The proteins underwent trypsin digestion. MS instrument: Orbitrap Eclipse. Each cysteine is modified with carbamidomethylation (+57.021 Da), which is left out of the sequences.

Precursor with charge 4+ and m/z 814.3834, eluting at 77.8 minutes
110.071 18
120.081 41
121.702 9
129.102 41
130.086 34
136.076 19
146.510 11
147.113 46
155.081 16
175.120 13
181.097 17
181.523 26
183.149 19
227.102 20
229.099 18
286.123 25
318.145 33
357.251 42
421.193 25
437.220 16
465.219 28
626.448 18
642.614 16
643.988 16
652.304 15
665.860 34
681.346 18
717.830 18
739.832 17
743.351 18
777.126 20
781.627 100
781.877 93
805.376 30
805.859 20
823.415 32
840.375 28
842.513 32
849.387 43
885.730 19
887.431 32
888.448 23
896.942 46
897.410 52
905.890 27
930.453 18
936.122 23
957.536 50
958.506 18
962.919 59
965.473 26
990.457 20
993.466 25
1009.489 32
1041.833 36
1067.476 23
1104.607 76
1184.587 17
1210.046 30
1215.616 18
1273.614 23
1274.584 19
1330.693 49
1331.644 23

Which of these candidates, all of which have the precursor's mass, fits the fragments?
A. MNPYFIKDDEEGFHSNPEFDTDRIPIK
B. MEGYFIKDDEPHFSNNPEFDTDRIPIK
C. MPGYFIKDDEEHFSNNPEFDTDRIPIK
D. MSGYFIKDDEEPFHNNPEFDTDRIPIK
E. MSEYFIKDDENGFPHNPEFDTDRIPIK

It's C: MPGYFIKDDEEHFSNNPEFDTDRIPIK.

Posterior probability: 0.99
Fragment matches: y26++++ (781.627); y26++++ isotope (781.877); y9+ (1104.607); b16++ (962.919); y8+ (957.536); y11+ (1330.693); y15++ (896.942); y1+ (147.113); y21+++ (849.387); y3+ (357.251); immonium F (120.081); y1-H2O+ (129.102); y26+++ (1041.833); y1-NH3+ (130.086); y11++ (665.860); internal-PGY (318.145); y25+++ (1009.489); y7+ (842.513); y14++ (823.415); b15++ (905.890); y16++ (965.473); b3+ (286.123); b9+ (1067.476); y21++ (1273.614); y15-NH3++ (888.448); y23+++ (936.122); y24+++ (990.457); internal-PE (227.102); immonium Y (136.076); b2+ (229.099); y10-H2O+ (1215.616); immonium H (110.071); internal-PG (155.081); y16+++ (643.988)